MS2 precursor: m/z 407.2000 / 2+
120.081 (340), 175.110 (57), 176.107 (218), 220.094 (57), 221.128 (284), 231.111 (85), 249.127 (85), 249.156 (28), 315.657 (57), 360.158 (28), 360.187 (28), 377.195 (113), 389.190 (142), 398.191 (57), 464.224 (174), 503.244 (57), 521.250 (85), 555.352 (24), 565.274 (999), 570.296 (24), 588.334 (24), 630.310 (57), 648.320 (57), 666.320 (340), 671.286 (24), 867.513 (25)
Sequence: FTTSMAR 0.99
Mods: none; Formula: C34H56N10O11S; Theoretical neutral mass: 812.3851 Da; Matched intensity: 69%; Bond coverage: 4 of 6; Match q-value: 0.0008; Protein: uroporphyrinogen decarboxylase (LOC101490067, A0A1S2Y7F2); Neutral mass: 812.385 Da; Order taken from the database: M5-R7
What each peak is: [(120.08, "imm(F)"), (221.13, "a2"), (231.11, "b2-H2O"), (377.20, "y3"), (398.19, "parent-H2O^2"), (464.22, "y4"), (565.27, "y5"), (666.32, "y6")]

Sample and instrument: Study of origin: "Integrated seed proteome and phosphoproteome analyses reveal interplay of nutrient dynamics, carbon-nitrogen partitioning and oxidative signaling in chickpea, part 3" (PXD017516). This one is from Cicer arietinum. The protease here was trypsin. Acquisition was done on TripleTOF 6600.